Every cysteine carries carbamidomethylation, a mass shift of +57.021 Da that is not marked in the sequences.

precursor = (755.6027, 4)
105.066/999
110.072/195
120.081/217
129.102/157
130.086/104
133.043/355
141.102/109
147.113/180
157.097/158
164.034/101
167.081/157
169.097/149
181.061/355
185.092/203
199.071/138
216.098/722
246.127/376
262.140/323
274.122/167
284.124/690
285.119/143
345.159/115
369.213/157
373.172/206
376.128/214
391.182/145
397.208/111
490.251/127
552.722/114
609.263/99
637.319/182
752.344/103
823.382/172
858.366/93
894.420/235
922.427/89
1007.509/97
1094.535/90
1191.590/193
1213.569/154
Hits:
1. SQCLAEIEHDNIPADLPSIAADFVEDK + a sodium ion in place of a proton (+21.982 Da) (site open) - 90%
From protein: Albumin (Alb, P02770)
Position in protein: 311-337
Neutral mass: 3018.382 Da
Ion assignments: 147.11 y1 | 262.14 y2 | 391.18 y3 | 490.25 y4 | 637.32 y5 | 752.34 y6 | 823.38 y7 | 894.42 y8 | 1007.51 y9 | 1094.54 y10 | 1191.59 y11 | 216.10 b2 | 376.13 b3 | 858.37 b15++ | 129.10 y1-H2O | 130.09 y1-NH3 | 373.17 y3-H2O | 199.07 b2-NH3 | 141.10 internal PA-CO | 157.10 internal PS-CO | 167.08 internal PS-H2O | 169.10 internal PA | 185.09 internal PS | 246.13 internal CL-CO | 274.12 internal CL | 345.16 internal CLA | 369.21 internal PSIA | 110.07 H immonium | 120.08 F immonium | 133.04 C(cam) immonium

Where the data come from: The sample originates from Rattus norvegicus. Sample details: method: nanoLC-MS/MS, data-dependent acquisition, label-free. Digest: trypsin.